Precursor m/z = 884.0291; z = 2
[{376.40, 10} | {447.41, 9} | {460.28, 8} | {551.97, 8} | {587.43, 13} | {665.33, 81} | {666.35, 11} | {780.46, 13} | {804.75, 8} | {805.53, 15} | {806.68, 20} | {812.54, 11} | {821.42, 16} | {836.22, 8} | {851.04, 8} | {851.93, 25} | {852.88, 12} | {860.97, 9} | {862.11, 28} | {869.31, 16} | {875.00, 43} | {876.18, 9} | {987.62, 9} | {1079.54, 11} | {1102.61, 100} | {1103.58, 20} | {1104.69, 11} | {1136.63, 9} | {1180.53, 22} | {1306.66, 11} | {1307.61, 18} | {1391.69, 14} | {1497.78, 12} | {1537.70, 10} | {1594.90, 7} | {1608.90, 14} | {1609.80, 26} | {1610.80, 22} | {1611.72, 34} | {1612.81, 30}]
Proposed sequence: (tmt)-K(tmt)TWLDSMAK(tmt)
P(correct): 99%
Alternatives: nothing close
Elemental formula: C72[13C]12H138N15[15N]3O20S | Theoretical neutral mass: 1766.0369 Da | Precursor mass error: +3.8 ppm | Organism: Mus musculus | Order not shown by the fragments: W3-L4, S6-A8
Ion assignments: {"b5": 1102.61, "y4": 665.33, "precursor-H2O^2+": 875.00, "y8": 1180.53, "b5 iso1": 1103.58, "b8": 1391.69, "y5": 780.46, "b1": 587.43, "y7": 1079.54, "y4 iso1": 666.35, "y1": 376.40, "b4": 987.62, "y2 or y6^2+": 447.41, "b5^2+": 551.97}

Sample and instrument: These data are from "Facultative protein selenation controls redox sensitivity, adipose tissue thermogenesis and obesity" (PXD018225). The sample comes from Mus musculus. Enzymatic digestion was performed using trypsin. Recorded with CID fragmentation (instrument: LTQ Orbitrap Velos). Fragments were measured at unit resolution, so match them within 0.5 m/z.